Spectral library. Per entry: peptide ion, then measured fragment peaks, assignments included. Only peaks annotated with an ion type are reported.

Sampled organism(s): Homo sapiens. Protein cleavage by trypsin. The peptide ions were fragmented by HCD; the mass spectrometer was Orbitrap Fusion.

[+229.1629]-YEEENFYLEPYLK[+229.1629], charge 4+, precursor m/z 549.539
102.0549 16 immonium E
120.0807 39 immonium F
136.0756 62 immonium Y
215.1384 2 int. LE-CO
230.1700 12 intact tag
233.1284 17 int. PY-CO
243.1339 7 int. LE
245.1828 3 y2++
249.1592 12 int. YL-CO
261.1238 7 int. PY
277.1544 8 int. YL
283.1439 5 int. FY-CO
311.1386 4 int. FY
340.1865 2 int. LEP
365.2385 3 a1
375.2415 17 y4++
376.2754 100 y1
393.2333 12 b1
406.1971 2 int. YLE
425.1826 4 int. NFY
489.3596 72 y2
494.2804 3 a2
522.2767 18 b2
623.3226 4 a3
651.3192 32 b3
652.4224 19 y3
749.4758 39 y4
752.3646 5 a4
762.3508 2 b4-H2O
780.3610 24 b4
860.5056 4 y5-H2O
866.4134 5 a5
876.3937 4 b5-H2O
894.4045 45 b5
991.6033 4 y6
1013.4828 3 a6
1023.4617 4 b6-H2O
1024.4502 4 b6-NH3
1041.4725 39 b6
1186.5281 2 b7-H2O
1187.5120 10 b7-NH3
1204.5347 18 b7
1317.6147 2 b8
1446.6556 6 b9
Reliability: 99%

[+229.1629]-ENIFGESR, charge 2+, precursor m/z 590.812
102.0551 4 immonium E
112.0869 6 immonium R-NH3
120.0808 11 immonium F
158.0924 13 y1-NH3
175.1189 36 y1
187.0712 4 int. GE
205.0971 2 int. FG
230.1702 41 intact tag
245.1244 19 y2-NH3
262.1508 100 y2
331.2179 10 a1
334.1398 2 int. FGE
359.2126 18 b1
431.1882 3 y4-NH3
445.2600 4 a2
448.2142 6 y4
473.2562 25 b2
578.2560 5 y5-NH3
581.8076 23 parent-H2O++
582.3079 24 parent-H2O++ iso1
586.3402 44 b3
595.2823 14 y5
705.4167 4 a4
708.3682 7 y6
733.4092 27 b4
790.4305 30 b5
805.3893 11 y7-NH3
822.4119 28 y7
891.4785 22 a6
919.4736 69 b6
978.5128 4 a7
988.4884 3 b7-H2O
1006.5004 14 b7
Reliability: 99%

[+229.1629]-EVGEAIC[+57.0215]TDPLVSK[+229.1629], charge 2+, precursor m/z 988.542
230.1701 40 intact tag
331.2170 7 a1
359.2126 24 b1
376.2755 20 y1
377.1115 3 int. C[+57.0215]TD
430.2866 6 a2
458.2804 13 b2
463.3077 34 y2
515.3021 6 b3
562.3768 14 y3
616.3466 5 a4
644.3455 25 b4
687.3875 4 a5
715.3832 32 b5
754.5059 3 y5-H2O
772.5136 100 y5
800.4717 4 a6
828.4678 24 b6
887.5429 9 y6
979.5370 9 parent-H2O++
1089.5435 4 b8
1131.5991 2 y8-NH3
1148.6190 20 y8
1186.5573 6 b9-H2O
1204.5717 67 b9
1332.7456 7 y10
1386.7102 2 a11
1396.6974 2 b11-H2O
1414.7070 7 b11
1513.7744 6 b12
1518.8077 10 y12
1617.8727 6 y13
Reliability: 99%